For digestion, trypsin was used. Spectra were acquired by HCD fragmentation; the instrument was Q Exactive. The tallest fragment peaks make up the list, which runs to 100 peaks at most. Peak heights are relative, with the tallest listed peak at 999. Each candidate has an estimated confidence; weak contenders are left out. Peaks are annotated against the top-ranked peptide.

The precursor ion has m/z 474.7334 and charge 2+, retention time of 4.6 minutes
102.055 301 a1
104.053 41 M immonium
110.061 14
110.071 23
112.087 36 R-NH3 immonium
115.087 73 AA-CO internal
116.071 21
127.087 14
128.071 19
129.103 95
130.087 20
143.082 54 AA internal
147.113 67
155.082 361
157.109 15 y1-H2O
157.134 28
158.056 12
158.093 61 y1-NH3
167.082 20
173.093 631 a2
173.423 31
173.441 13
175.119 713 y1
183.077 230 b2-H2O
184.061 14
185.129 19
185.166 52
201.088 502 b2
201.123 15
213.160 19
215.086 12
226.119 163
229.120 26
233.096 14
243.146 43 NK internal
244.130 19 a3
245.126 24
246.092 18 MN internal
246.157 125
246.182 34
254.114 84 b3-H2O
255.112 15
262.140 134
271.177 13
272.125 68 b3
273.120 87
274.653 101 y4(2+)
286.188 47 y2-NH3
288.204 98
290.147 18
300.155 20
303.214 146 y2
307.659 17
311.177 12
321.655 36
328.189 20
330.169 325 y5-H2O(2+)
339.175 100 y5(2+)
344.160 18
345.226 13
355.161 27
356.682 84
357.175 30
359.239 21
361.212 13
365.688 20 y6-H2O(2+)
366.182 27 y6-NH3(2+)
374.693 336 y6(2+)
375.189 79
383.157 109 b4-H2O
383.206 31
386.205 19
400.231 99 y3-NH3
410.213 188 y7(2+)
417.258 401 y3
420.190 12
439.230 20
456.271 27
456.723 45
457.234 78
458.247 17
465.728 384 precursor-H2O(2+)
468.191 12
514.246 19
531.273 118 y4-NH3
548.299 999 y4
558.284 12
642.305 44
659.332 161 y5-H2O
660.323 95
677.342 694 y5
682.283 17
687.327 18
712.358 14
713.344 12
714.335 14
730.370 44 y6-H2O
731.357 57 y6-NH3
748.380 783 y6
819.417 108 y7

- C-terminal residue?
  Arginine, symbol R.

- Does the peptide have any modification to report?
  No.

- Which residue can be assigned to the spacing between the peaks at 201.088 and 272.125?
  The two peaks differ by 71.037; this matches alanine (A), residue mass 71.037.

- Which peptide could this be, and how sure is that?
  EAAEMNKR [almost certain, 99%]